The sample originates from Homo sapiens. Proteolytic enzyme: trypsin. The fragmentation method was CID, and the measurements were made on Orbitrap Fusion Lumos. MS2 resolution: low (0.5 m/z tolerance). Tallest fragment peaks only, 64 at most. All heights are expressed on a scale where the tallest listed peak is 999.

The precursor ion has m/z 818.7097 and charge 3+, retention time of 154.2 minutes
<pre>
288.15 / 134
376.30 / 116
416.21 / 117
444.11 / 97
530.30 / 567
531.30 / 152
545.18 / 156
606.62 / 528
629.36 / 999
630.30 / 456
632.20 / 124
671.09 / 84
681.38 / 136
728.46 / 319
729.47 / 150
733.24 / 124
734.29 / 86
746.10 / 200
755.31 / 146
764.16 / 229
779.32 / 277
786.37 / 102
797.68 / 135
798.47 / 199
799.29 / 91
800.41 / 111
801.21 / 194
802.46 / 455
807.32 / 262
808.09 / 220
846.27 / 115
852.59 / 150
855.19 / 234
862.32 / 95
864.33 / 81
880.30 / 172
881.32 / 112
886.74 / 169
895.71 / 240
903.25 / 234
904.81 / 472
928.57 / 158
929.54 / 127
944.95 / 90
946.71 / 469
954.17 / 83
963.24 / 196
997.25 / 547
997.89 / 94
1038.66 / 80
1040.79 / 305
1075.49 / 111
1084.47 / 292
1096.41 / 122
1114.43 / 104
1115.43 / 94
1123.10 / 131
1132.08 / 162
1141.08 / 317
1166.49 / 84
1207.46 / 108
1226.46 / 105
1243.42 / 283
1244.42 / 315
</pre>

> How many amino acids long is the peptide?
Length: 22 residues.

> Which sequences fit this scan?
{"[+42.0106]-MNSSTSTM[+15.9949]SEEPDALSVVNQLR": "99%"}

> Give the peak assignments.
288.15 y2 or b2 | 416.21 y3 | 444.11 b4-H2O | 530.30 y4 | 531.30 y4 M+1 | 545.18 b5-H2O | 606.62 y11^2 | 629.36 y5 | 630.30 y5 M+1 | 632.20 b6-H2O | 671.09 y12^2 or b12^2 | 728.46 y6 | 729.47 y6 M+1 | 733.24 b7-H2O | 764.16 b14^2 | 779.32 y14^2 | 798.47 y7-NH3 | 799.29 y7-NH3 M+1 | 852.59 y15^2 | 880.30 b8-H2O | 881.32 b8-H2O M+1 | 903.25 y16^2 | 928.57 y8 | 946.71 y17^2 | 963.24 b18^2 | 997.25 y18^2 | 1040.79 y19^2 | 1096.41 b10-H2O | 1114.43 b10 or y10 | 1243.42 b11

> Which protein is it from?
Armadillo repeat-containing protein 1 (ARMC1, Q9NVT9), residues 1 to 22.

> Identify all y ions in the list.
y3, y4, y5, y6, y8, y11, y14, y15, y16, y17, y18 and y19.

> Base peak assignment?
That's y5 at m/z 629.36, in other words the last 5 residues (VNQLR), charge 1+.

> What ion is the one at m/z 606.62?
It is y11^2 at m/z 606.62: the last 11 residues (PDALSVVNQLR), charge 2+.